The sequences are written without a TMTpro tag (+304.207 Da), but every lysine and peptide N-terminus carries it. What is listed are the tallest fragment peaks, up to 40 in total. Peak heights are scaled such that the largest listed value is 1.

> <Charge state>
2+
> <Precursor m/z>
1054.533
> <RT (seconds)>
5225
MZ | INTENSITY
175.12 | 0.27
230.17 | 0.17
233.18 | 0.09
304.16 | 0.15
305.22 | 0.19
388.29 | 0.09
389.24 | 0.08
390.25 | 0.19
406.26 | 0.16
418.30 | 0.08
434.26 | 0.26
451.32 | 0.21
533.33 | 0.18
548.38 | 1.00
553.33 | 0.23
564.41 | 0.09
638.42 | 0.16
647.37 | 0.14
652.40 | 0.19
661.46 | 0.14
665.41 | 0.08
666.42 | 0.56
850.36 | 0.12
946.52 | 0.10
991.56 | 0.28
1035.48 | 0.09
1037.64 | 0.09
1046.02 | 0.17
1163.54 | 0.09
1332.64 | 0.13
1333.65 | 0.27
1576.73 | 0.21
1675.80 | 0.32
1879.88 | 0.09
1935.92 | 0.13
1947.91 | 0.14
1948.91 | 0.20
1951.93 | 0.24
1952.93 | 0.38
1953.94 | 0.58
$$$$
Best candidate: EVNEGIQALSNSEEER [0.99]
Modified residues: only the fixed ones | Formula: C80[13C]7H143N23[15N]2O35 | Bonds covered: 8 of 15 | Source protein: Formin-binding protein 4 (Fnbp4, Q6ZQ03) | Location: 307-322 | Protein's organism: Mus musculus | Precursor neutral mass: 2107.051 Da
Identified fragments: 175.12 (y1+), 304.16 (y2+), 305.22 (tag ion), 406.26 (a1+), 434.26 (b1+), 533.33 (b2+), 647.37 (b3+), 850.36 (y7+), 946.52 (b6+), 1046.02 (precursor-NH3++), 1332.64 (y12+)

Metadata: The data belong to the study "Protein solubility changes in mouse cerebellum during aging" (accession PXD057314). organism=Mus musculus. Digested with trypsin. Spectra were acquired by HCD fragmentation; the instrument was Orbitrap Exploris 480.